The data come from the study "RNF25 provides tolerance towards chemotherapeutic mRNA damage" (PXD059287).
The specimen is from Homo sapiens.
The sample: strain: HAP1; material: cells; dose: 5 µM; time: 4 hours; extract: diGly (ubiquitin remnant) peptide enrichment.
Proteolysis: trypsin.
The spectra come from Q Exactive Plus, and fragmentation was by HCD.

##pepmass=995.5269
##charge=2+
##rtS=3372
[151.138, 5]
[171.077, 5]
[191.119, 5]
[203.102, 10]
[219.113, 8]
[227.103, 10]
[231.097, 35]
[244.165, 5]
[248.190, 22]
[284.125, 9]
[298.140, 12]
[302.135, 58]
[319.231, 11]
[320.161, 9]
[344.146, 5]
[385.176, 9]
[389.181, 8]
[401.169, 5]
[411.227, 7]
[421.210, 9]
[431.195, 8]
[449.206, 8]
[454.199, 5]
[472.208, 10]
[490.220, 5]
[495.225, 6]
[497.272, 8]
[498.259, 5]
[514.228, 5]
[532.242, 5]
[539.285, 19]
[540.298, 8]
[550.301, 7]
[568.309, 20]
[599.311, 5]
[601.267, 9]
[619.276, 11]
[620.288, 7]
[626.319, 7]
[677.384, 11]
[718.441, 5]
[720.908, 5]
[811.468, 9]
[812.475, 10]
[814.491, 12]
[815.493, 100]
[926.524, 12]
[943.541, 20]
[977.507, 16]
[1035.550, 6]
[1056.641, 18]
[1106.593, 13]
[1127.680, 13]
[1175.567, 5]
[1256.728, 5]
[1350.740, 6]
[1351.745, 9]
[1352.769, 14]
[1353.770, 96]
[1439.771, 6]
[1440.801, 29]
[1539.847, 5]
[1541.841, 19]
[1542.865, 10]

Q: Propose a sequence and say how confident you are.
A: TEAFTSPEALQPGGTALAPK(+4)
Assignment confidence: very high, 99%
Alternatives: none found

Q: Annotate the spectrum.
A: 151.138 = y1 | 191.119 = internal-AF-CO | 203.102 = a2 | 219.113 = internal-AF | 227.103 = internal-PE | 231.097 = b2 | 248.190 = y2 | 284.125 = b3-H2O | 298.140 = internal-PEA | 302.135 = b3 | 319.231 = y3 | 320.161 = internal-AFT | 411.227 = internal-PEAL | 421.210 = a4 | 431.195 = b4-H2O | 449.206 = b4 | 497.272 = internal-PGGTAL | 532.242 = b5-H2O | 539.285 = internal-PEALQ | 619.276 = b6-H2O | 677.384 = y14^2+ | 718.441 = y8 | 720.908 = y15^2+ | 815.493 = y9 | 926.524 = y10-NH3 | 943.541 = y10 | 1056.641 = y11 | 1127.680 = y12 | 1175.567 = b11 | 1256.728 = y13 | 1353.770 = y14 | 1440.801 = y15 | 1541.841 = y16

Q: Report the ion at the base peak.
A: Peak at m/z 815.493, assigned y9: the last 9 residues (PGGTALAPK), charge 1+.

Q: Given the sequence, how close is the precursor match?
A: Referenced to the computed m/z of 995.5251, the error is +1.8 ppm.

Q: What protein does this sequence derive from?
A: Retinoic acid-induced protein 1 (RAI1, Q7Z5J4), residues 1426 to 1445.

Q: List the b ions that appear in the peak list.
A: b2, b3, b4 and b11.